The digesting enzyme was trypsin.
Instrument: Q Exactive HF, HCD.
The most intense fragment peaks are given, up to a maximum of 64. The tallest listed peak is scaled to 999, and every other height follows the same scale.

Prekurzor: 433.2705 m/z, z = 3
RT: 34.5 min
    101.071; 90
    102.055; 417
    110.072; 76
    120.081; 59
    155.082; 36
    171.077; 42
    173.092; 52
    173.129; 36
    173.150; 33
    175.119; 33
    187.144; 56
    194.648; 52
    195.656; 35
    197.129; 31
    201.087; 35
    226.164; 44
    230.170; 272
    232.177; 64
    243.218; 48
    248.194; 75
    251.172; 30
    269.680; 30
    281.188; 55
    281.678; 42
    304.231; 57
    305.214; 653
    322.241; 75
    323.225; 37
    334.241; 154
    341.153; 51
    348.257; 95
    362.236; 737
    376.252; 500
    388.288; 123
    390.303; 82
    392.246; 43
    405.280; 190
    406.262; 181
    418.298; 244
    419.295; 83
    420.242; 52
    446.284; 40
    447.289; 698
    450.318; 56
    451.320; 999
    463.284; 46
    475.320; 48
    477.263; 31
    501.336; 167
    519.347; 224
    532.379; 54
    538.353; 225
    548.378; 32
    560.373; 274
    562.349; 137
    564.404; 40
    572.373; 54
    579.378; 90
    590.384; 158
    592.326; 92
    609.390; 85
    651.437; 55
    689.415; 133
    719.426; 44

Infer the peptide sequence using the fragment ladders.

The 3+ precursor at m/z 433.2705 corresponds to a neutral mass of 1296.790 Da.

y ions in order from the C-terminus, measured from water plus a proton (19.018):
y1 451.320: +432.302 = K(+304.21)
y2 538.353: +87.033 = S
y3 609.390: +71.037 = A
Difference between MH+ and the last y ion: 688.41 = an open gap

b fragments, read from the N-terminus, starting with one proton (1.007):
b1 376.252: +375.245 = A with the terminal +304.21
b2 447.289: +71.037 = A
b3 560.373: +113.084 = L/I
b4 689.415: +129.042 = E
Whole peptide (MH+, less water) minus the last b ion: 590.37 = an open gap

The peptide [TMTpro]-AAIEASK[TMTpro] is the match, with a theoretical mass of 1296.790 Da. The mass differences alone cannot distinguish L from I.

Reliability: probable
Peak assignments: 102.055 Imm-E | 226.164 y1^2+ | 269.680 y2^2+ | 305.214 tag ion | 348.257 a1 | 376.252 b1 | 419.295 a2 | 447.289 b2 | 451.320 y1 | 532.379 a3 | 538.353 y2 | 560.373 b3 | 609.390 y3 | 689.415 b4